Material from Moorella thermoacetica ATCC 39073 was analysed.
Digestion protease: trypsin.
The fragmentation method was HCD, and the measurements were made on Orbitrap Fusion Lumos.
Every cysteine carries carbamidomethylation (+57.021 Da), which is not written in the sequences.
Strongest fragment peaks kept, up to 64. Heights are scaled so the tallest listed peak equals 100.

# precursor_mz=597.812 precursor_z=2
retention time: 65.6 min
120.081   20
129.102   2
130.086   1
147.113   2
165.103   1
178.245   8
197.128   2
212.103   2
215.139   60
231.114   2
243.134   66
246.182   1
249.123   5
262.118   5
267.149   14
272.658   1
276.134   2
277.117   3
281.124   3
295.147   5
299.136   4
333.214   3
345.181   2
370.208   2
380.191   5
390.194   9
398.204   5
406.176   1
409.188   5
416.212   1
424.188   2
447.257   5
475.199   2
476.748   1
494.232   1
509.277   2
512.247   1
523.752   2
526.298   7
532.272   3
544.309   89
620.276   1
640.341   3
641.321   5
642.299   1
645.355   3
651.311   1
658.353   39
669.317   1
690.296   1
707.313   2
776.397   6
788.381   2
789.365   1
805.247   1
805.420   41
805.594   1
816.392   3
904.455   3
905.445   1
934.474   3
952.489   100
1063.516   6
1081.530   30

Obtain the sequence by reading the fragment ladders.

Charge 2+ and m/z 597.812 put the neutral mass of the precursor at 1193.609 Da.

From the C-terminus, the y series, with water plus one proton (19.018) as its origin:
y1 147.113: +128.095 = K
y2 246.182: +99.069 = V
y3 333.214: +87.032 = S
y? 447.257: +114.043 = a mass that would fit N, or G + G
y? 544.309: +97.052 = P
y? 658.353: +114.044 = N
y? 805.420: +147.067 = F
y? 952.489: +147.069 = F
y? 1081.530: +129.041 = E
Step from the last y ion to MH+: 113.09 = L/I

From the N-terminus, the b series, with one proton (1.007) as its origin:
b2 243.134: +242.127 = a gap, perhaps E + L/I, or K + N
b? 651.311: +408.177 = a stretch that the mass alone does not identify

These singly charged ions give only part of the sequence: LEFFNP[114.043 Da]SVK. Each L may be isoleucine.

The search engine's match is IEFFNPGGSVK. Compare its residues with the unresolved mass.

GG weighs 114.043, for the gap of 114.043.
The peptide's calculated mass is 1193.608 Da.

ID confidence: 99%
Fragment matches: y1 (147.113), y2 (246.182), y3 (333.214), y5 (447.257), y6 (544.309), y6²⁺ (272.658), y7 (658.353), y8 (805.420), y9 (952.489), y9²⁺ (476.748), y10 (1081.530), b2 (243.134), b5 (651.311), y1-H2O (129.102), y1-NH3 (130.086), y6-H2O (526.298), y7-H2O (640.341), y7-NH3 (641.321), y9-H2O (934.474), y10-H2O (1063.516), a2 (215.139), int. NP (212.103), int. EF-CO (249.123), int. FN (262.118), int. FF-CO (267.149), int. EF (277.117), int. FF (295.147), int. PGGS (299.136), int. PGGSV (398.204), int. EFF-H2O (406.176), int. FFN (409.188), int. EFF (424.188), imm F (120.081)
Probable co-eluting peptide: AAFQMIEEVR (2+, m/z 597.30): y4 (532.272), y5 (645.355), y6 (776.397), y7 (904.455)